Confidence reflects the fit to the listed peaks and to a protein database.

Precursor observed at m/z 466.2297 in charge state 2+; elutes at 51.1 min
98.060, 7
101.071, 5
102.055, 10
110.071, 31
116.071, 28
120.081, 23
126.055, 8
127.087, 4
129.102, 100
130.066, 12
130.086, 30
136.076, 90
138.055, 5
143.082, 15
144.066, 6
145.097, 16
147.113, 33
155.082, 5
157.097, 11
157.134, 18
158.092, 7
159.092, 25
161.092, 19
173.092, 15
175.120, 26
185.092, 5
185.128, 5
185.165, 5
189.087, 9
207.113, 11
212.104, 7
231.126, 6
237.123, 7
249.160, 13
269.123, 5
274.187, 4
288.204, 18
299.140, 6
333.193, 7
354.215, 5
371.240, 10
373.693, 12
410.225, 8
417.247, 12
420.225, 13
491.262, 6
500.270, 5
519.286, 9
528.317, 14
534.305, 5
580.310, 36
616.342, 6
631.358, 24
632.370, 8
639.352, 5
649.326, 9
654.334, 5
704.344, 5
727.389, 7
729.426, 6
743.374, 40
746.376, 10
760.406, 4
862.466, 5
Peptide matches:
1. STYYELR, almost certain
Mods: none
Molecular formula: C42H62N10O14
Calculated mass: 930.4447 Da
Matched intensity: 29%
Protein's organism: Bombyx mori
Precursor neutral mass: 930.445 Da
Stretches of unproven order: S1-T2
Annotated peaks: 102.06 -> immonium E, 136.08 -> immonium Y, 158.09 -> y1-NH3, 161.09 -> a2, 175.12 -> y1, 189.09 -> b2, 288.20 -> y2, 417.25 -> y3, 580.31 -> y4, 743.37 -> y5

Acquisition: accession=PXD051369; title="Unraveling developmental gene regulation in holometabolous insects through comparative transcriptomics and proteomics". Sample species: Bombyx mori. Experimental condition: material: whole animal; time: egg, freshly laid (white); stage: egg. The proteins were cleaved with trypsin. The mass spectrometer used was Orbitrap Exploris 480, with HCD as the fragmentation method.